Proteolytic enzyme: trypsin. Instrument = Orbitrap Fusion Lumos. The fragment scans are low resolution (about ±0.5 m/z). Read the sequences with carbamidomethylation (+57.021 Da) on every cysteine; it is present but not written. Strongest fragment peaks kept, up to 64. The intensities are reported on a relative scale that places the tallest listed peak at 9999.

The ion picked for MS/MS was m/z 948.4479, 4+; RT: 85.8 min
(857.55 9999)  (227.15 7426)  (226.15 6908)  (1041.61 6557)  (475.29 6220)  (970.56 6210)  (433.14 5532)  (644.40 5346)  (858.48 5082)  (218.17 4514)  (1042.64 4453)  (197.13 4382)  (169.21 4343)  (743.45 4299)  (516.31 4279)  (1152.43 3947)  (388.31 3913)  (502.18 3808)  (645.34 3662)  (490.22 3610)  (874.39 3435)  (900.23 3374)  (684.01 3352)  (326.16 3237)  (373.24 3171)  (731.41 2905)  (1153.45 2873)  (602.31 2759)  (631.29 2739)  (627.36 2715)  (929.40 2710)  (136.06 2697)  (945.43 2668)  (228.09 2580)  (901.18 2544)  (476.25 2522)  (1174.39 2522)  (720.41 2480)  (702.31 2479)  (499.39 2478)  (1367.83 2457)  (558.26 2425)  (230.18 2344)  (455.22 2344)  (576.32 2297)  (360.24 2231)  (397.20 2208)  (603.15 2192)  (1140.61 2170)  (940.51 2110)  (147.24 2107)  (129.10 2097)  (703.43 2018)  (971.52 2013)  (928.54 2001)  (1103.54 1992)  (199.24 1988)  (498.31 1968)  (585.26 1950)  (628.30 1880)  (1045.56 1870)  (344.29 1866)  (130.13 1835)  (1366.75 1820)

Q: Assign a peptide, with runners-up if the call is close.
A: DNPQFEENEAVPVYDTSGPYGDPEVAINVQQGLAK
Probability correct: 0.99
Close rivals: none in contention

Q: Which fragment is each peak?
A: 129.10 -> y1-18 | 136.06 -> Y immonium | 147.24 -> y1 | 218.17 -> y2 | 230.18 -> b2 | 388.31 -> y4 | 455.22 -> b4 | 498.31 -> y5-18 | 499.39 -> y5-17 | 516.31 -> y5 | 585.26 -> b5-17 | 602.31 -> b5 | 627.36 -> y6-17 | 644.40 -> y6 | 684.01 -> y13^2 | 731.41 -> b6 | 743.45 -> y7 | 857.55 -> y8 | 858.48 -> y8 M+1 | 900.23 -> y17^2 | 928.54 -> y18^2 | 970.56 -> y9 | 971.52 -> y9 M+1 | 1041.61 -> y10 | 1042.64 -> y10 M+1 | 1045.56 -> b19^2 | 1103.54 -> b9 | 1140.61 -> y11 | 1174.39 -> b10 | 1366.75 -> y13

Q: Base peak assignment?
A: The ion y8 gives the peak at m/z 857.55; it corresponds to the last 8 residues (NVQQGLAK), charge 1+.

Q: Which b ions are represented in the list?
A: b2, b4, b5, b6, b9, b10 and b19.

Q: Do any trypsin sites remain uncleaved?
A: The peptide contains none.

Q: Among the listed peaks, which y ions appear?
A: y1, y2, y4, y5, y6, y7, y8, y9, y10, y11, y13, y17 and y18.